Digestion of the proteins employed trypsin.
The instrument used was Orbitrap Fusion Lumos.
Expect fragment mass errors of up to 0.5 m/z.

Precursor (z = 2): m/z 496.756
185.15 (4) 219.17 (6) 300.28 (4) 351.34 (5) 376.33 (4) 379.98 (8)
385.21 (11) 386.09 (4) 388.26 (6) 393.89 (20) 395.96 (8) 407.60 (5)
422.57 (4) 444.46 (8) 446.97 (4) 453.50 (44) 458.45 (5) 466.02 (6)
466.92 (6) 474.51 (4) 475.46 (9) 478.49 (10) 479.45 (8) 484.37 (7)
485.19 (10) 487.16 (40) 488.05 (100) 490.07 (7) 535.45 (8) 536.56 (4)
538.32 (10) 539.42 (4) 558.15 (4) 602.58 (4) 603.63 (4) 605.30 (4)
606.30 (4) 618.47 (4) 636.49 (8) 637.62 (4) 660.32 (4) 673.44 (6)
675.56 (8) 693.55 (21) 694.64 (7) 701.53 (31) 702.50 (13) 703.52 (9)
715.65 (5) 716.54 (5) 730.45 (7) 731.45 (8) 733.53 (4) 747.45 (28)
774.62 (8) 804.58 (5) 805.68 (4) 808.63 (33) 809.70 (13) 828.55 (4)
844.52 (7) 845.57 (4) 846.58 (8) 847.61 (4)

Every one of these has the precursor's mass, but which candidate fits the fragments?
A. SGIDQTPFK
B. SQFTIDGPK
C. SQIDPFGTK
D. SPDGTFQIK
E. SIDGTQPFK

Option D.

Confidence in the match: very strong
What each peak is:
| m/z | ion |
|---|---|
| 488.05 | p-H2O++ |
| 453.50 | y8++ |
| 808.63 | y7 |
| 693.55 | y6 |
| 809.70 | y7 13C |
| 535.45 | y4 |
| 395.96 | y7-H2O++ |
| 636.49 | y5 |
| 846.58 | b8 |
| 675.56 | y6-H2O |
| 694.64 | y6 13C |
| 458.45 | b5 |
| 637.62 | y5 13C |
| 300.28 | b3 |
| 828.55 | b8-H2O |
| 605.30 | b6 |
| 618.47 | y5-H2O |
| 185.15 | b2 |
| 733.53 | b7 |
| 847.61 | b8 13C |
| 536.56 | y4 13C |